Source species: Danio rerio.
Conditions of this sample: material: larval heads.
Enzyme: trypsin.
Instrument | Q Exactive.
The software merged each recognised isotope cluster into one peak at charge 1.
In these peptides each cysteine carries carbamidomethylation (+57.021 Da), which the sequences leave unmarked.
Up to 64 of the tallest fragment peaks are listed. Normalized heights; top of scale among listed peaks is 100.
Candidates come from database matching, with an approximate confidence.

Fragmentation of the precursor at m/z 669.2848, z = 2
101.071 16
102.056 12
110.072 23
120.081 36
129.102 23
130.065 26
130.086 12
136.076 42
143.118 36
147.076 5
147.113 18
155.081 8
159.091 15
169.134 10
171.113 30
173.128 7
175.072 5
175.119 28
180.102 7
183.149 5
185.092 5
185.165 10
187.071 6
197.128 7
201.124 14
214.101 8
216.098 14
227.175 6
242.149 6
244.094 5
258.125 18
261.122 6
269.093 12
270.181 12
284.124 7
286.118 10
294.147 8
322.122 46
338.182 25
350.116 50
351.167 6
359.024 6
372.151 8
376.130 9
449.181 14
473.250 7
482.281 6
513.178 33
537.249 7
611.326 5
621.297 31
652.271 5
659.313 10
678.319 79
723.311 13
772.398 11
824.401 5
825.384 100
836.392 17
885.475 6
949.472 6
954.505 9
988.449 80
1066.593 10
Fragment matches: {"y1 +R": 175.12, "y2 +Y": 338.18, "y5 +PGE": 621.30, "y6 +G": 678.32, "y7 +F": 825.38, "y8 +Y": 988.45, "b2 +M(+15.99)W(+15.99)": 350.12, "b3 +Y": 513.18, "b2-64": 286.12, "b3-64": 449.18, "a2": 322.12, "int. GP": 155.08, "int. GE": 187.07, "int. PGE": 284.12, "imm E": 102.06, "imm F": 120.08, "imm Y": 136.08, "imm W": 159.09}
Potential peptides:
1. M(+15.99)W(+15.99)YFGPGEYR | very likely, 90%
Modified residues: oxidation on M1 and oxidation on W2 | Calculated mass: 1336.5547 Da | Intensity explained: 55% | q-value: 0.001 | Residues the ladder does not order: M1-W2, P6-E8